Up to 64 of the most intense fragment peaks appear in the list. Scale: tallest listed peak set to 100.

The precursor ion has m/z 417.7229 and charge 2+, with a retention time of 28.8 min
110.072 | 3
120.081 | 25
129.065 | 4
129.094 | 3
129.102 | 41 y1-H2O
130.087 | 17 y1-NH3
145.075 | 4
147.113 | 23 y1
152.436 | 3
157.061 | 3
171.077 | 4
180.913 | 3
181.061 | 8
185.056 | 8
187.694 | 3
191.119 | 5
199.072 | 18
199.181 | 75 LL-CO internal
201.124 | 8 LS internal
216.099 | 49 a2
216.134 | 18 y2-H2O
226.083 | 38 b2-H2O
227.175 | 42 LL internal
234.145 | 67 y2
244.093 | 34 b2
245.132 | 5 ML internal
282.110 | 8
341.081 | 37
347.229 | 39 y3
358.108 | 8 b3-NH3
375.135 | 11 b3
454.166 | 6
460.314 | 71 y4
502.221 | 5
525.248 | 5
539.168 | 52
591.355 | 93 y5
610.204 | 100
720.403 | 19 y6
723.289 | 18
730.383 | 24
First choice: NEMLLSK
Assignment confidence: 99%
Precursor error: -0.5 ppm
Matched intensity: 65%
Cleavages seen: 6 of 6
Taxon: Homo sapiens
Order not fixed by the main ion series: none

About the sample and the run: Organism of origin: Homo sapiens. Proteolysis: trypsin. Fragmentation was done with HCD.